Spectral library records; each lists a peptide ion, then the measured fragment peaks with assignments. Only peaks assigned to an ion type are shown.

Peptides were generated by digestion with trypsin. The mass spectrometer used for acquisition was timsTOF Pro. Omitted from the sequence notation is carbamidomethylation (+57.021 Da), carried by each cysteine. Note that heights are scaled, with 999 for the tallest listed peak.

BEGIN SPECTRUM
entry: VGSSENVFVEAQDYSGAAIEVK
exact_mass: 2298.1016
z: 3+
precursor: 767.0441
m/z          RA           assignment
======================================
376.185      108          int(FVE)
488.308      207          y4
559.340      81           y5
574.250      88           b6
656.293      97           b7-NH3
673.312      625          b7
687.403      753          y7
774.435      999          y8
820.387      558          b8
901.449      92           b9-H2O
902.418      93           b9-NH3
919.438      389          b9
937.501      370          y9
1052.521     694          y10
1180.591     108          y11
1362.608     152          b13
END SPECTRUM
Confidence: confident

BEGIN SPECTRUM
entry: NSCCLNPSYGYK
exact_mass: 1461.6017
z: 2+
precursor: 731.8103
m/z          RA           assignment
======================================
321.067      32           int(CC)
344.101      36           b3-H2O
362.113      81           b3
367.196      81           y3
388.164      16           int(CLN)
408.099      42           int(SCC)
434.152      47           int(CCL)
505.112      22           b4-NH3
522.139      30           b4
530.260      46           y4
548.195      15           int(CCLN)
607.232      38           a5
617.215      24           b5-H2O
617.290      98           y5
622.263      23           y10-H2O 2+
635.227      67           b5
696.333      53           y6-H2O
714.344      999          y6
828.387      547          y7
941.473      249          y8
1101.502     231          y9
1261.536     36           y10
END SPECTRUM
Confidence: confident